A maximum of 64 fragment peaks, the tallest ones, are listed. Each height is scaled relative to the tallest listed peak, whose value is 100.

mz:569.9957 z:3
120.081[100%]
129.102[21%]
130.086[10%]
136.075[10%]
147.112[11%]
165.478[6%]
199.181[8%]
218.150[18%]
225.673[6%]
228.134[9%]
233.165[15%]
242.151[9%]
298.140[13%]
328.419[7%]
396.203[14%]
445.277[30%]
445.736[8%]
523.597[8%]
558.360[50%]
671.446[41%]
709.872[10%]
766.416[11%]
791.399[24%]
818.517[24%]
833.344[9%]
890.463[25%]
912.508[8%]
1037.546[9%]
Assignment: unassigned
Precursor neutral mass: 1706.965 Da

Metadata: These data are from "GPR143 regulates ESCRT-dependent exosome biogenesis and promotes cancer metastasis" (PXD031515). Material from Homo sapiens was analysed. MS/MS acquired on Q Exactive.